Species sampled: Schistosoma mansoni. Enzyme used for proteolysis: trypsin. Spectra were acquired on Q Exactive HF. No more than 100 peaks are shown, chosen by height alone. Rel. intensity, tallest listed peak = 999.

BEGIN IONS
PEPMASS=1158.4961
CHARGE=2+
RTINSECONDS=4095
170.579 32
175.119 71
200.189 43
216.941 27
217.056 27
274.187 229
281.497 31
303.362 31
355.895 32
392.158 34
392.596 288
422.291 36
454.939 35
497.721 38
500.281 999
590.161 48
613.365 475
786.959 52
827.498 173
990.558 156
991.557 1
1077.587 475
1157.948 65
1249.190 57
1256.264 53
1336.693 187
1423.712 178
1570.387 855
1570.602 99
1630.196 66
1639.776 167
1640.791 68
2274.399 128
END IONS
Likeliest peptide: DDDDESTDSC(cam)VSYTILPEVR
Assignment confidence: firm, 99%
Modified residues: carbamidomethylation on C10
Mass error: +1.3 ppm
Share of listed intensity explained: 61%
Bonds covered: 11 of 19
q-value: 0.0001
Order taken from the database: D1-E5, T7-D8, C10-V11, T14-I15, P17-E18
Ion assignments:
500.281  y4
613.365  y5
1077.587  y9
274.187  y2
1336.693  y11
1423.712  y12
827.498  y7
1639.776  y14
990.558  y8
175.119  y1
1640.791  y14 M+1
590.161  b5
991.557  y8 M+1